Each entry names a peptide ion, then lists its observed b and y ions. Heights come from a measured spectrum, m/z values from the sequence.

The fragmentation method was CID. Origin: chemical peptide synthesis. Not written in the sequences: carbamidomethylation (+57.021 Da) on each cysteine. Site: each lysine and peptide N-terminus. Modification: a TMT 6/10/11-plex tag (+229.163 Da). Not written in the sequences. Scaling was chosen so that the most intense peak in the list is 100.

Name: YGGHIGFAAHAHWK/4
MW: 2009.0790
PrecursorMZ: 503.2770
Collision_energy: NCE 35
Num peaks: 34
322.671 45 b(4)++
350.211 13 y(3)++
376.276 15 y(1)+
379.213 13 b(5)++
385.729 3 y(4)++
393.234 2 b(1)+
399.556 4 y(8)+++
407.724 11 b(6)++
414.219 2 b(10)+++
418.563 2 y(9)+++
437.898 4 b(11)+++
450.255 3 b(2)+
454.259 6 y(5)++
456.258 15 y(10)+++
481.258 14 b(7)++
483.584 13 b(12)+++
489.777 9 y(6)++
507.276 13 b(3)+
516.777 2 b(8)++
520.951 2 y(12)+++
525.296 14 y(7)++
539.958 4 y(13)+++
545.611 7 b(13)+++
552.295 7 b(9)++
562.355 21 y(2)+
598.830 18 y(8)++
620.825 9 b(10)++
627.341 100 y(9)++
644.335 26 b(4)+
656.343 14 b(11)++
683.883 30 y(10)++
699.414 5 y(3)+
724.873 3 b(12)++
770.451 2 y(4)+

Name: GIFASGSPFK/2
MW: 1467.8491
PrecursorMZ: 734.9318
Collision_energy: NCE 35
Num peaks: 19
287.192 22 b(1)+
376.276 32 y(1)+
400.276 45 b(2)+
523.344 9 y(2)+
535.298 2 y(8)++
547.344 49 b(3)+
591.840 1 y(9)++
618.381 53 b(4)+
620.397 100 y(3)+
705.413 40 b(5)+
707.429 20 y(4)+
762.435 22 b(6)+
764.450 47 y(5)+
849.467 64 b(7)+
851.482 65 y(6)+
922.520 48 y(7)+
1069.588 75 y(8)+
1093.588 20 b(9)+
1182.672 11 y(9)+

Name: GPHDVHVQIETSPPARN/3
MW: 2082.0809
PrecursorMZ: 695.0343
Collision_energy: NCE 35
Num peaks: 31
287.192 2 b(1)+
289.162 1 y(2)+
318.669 5 b(4)++
368.203 3 b(5)++
436.732 27 b(6)++
457.252 4 y(4)+
486.267 16 b(7)++
521.303 3 b(3)+
550.296 48 b(8)++
554.305 36 y(5)+
556.788 3 y(10)++
606.323 18 y(11)++
636.330 100 b(4)+
641.337 17 y(6)+
671.359 32 b(10)++
674.852 16 y(12)++
721.883 7 b(11)++
724.386 57 y(13)++
735.399 27 b(5)+
742.384 25 y(7)+
765.399 8 b(12)++
781.900 2 y(14)++
871.427 28 y(8)+
872.458 20 b(6)+
897.970 1 b(15)++
898.956 2 y(16)++
971.526 7 b(7)+
984.511 19 y(9)+
1112.569 20 y(10)+
1211.638 11 y(11)+
1212.669 8 b(9)+

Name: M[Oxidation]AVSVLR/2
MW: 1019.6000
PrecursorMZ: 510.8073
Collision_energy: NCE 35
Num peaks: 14
175.119 94 y(1)+
237.655 1 y(4)++
287.190 6 y(5)++
288.203 9 y(2)+
377.206 35 b(1)+
387.271 10 y(3)+
448.243 18 b(2)+
474.303 24 y(4)+
547.311 35 b(3)+
573.372 24 y(5)+
634.343 25 b(4)+
644.409 80 y(6)+
733.412 81 b(5)+
846.496 100 b(6)+

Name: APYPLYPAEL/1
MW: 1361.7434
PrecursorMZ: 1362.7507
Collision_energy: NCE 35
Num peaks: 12
429.234 5 y(4)+
561.323 17 b(3)+
592.298 3 y(5)+
658.376 3 b(4)+
705.382 1 y(6)+
771.460 36 b(5)+
802.435 17 y(7)+
934.524 100 b(6)+
1031.576 2 b(7)+
1062.551 26 y(9)+
1102.613 8 b(8)+
1231.656 61 b(9)+

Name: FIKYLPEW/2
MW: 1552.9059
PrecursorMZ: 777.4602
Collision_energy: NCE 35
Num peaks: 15
377.239 6 b(1)+
431.193 13 y(3)+
490.323 4 b(2)+
505.826 39 b(4)++
544.277 3 y(4)+
562.368 88 b(5)++
589.345 2 y(7)++
610.894 3 b(6)++
675.415 100 b(7)++
847.581 5 b(3)+
1010.644 12 b(4)+
1064.598 5 y(6)+
1123.728 40 b(5)+
1177.682 4 y(7)+
1349.823 2 b(7)+

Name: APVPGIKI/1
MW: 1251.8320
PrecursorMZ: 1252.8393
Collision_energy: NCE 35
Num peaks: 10
489.360 7 y(2)+
497.328 10 b(3)+
602.444 2 y(3)+
651.403 4 b(5)+
659.465 2 y(4)+
756.518 100 y(5)+
764.487 10 b(6)+
855.586 2 y(6)+
952.639 71 y(7)+
1121.745 30 b(7)+

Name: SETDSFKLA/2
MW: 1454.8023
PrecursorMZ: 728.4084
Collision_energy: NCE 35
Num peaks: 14
317.202 5 b(1)+
446.245 19 b(2)+
547.292 8 b(3)+
560.397 13 y(3)+
627.343 100 b(7)++
662.319 95 b(4)+
683.885 83 b(8)++
707.465 13 y(4)+
749.352 6 b(5)+
794.497 83 y(5)+
896.420 8 b(6)+
909.524 9 y(6)+
1010.572 23 y(7)+
1139.615 10 y(8)+

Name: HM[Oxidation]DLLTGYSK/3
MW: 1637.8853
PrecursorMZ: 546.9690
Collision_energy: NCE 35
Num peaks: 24
313.689 9 y(3)++
315.149 19 b(3)++
367.229 3 b(1)+
371.691 65 b(4)++
376.276 42 y(1)+
392.724 26 y(5)++
428.233 68 b(5)++
449.266 3 y(6)++
463.308 100 y(2)+
478.757 70 b(6)++
505.808 2 y(7)++
507.268 43 b(7)++
514.265 4 b(2)+
588.800 38 b(8)++
626.371 53 y(3)+
629.291 11 b(3)+
632.316 54 b(9)++
683.393 70 y(4)+
742.376 19 b(4)+
784.440 39 y(5)+
855.460 30 b(5)+
897.524 4 y(6)+
956.507 3 b(6)+
1013.529 6 b(7)+